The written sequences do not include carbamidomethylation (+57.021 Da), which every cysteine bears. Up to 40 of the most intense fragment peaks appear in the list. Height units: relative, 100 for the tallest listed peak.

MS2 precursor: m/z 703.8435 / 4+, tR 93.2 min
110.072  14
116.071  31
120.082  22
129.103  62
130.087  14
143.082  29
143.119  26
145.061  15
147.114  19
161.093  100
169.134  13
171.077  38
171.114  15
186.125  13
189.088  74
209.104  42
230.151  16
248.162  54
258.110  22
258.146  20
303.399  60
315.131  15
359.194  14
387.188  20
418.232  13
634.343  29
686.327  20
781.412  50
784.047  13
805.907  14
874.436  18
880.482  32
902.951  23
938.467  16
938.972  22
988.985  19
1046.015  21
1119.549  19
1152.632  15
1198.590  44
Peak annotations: 161.093 [a2], 189.088 [b2], 129.103 [y1-H2O], 248.162 [y2], 781.412 [y7], 171.077 [b2-H2O], 880.482 [y8], 116.071 [y2-NH3(2+)], 634.343 [y6], 143.119 [int. GI-CO], 902.951 [y17(2+)], 258.110 [b3-H2O], 120.082 [imm F], 938.972 [y18(2+) isotope], 1046.015 [y20(2+)], 258.146 [int. SGI], 387.188 [int. SGIE], 1119.549 [y21(2+)], 147.114 [y1], 988.985 [y19(2+)], 874.436 [y16(2+)], 938.467 [y18(2+)], 230.151 [y2-H2O], 315.131 [b4-H2O], 171.114 [int. GI], 145.061 [int. SG], 1152.632 [y11], 110.072 [imm H], 805.907 [y15(2+)], 359.194 [y3-H2O], 130.087 [y1-NH3], 186.125 [int. GK]
Candidate peptides: {"TSSGIEFNTAGHSNQESGKVFGSLETK": 0.99}
Calculated mass: 2811.3311 Da
Precursor mass error: +4.9 ppm
Share of listed intensity explained: 79%
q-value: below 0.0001
Taxon: Drosophila melanogaster
Observed mass: 2811.345 Da
Order not fixed by the main ion series: T1-S2, S3-E6, S13-E16, S17-K19, G22-E25

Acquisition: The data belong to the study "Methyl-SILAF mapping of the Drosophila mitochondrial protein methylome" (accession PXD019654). The sample was sourced from Drosophila melanogaster. The digesting enzyme was trypsin. Ions fragmented via HCD.